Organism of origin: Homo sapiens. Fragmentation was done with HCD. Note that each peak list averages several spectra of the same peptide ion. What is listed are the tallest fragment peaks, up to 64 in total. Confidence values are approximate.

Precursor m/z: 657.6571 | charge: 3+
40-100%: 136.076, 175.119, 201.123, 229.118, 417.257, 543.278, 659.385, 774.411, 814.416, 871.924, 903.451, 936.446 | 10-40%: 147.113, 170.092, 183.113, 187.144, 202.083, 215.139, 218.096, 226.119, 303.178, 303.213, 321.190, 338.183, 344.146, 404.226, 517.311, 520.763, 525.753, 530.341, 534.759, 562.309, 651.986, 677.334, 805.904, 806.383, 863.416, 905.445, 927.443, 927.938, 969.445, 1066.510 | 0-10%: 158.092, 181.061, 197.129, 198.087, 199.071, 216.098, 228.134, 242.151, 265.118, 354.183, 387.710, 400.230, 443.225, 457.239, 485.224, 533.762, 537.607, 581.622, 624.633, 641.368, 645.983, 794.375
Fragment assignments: y1 +R 175.119, y2 +K 303.213, y3 +N 417.257, y4 +I 530.341, y5 +E 659.385, y6 +D 774.411, y6(2+) 387.710, y7 +E 903.451, y8 +Y 1066.510, y8(2+) 533.762, y12(2+) 814.416, y12(3+) 543.278, y13(2+) +D 871.924, y13(3+) 581.622, y14(2+) +E 936.446, y14(3+) 624.633, b2 +VE 229.118, b3 +D 344.146, b7 905.445, b8(2+) +Y 534.759, y1-NH3 158.092, y3-NH3 400.230, y5-H2O 641.368, y5-H2O(2+) 321.190, y7-H2O(2+) 443.225, y12-NH3(2+) 805.904, y13-NH3(2+) 863.416, y14-H2O(2+) 927.443, y14-NH3(2+) 927.938, b8-H2O(2+) 525.753, a2 201.123, prec-NH3(3+) 651.986, internal-IN 228.134, internal-YRNK 562.309, Y immonium 136.076
Candidate peptides:
#1 VEDYRNKYEDEINKR, probability 99%
Formula: C84H131N25O30
Protein: Keratin, type II cytoskeletal 1 (KRT1, P04264)
Position in protein: 263-277
Residues whose order the peaks leave open: Y4-K7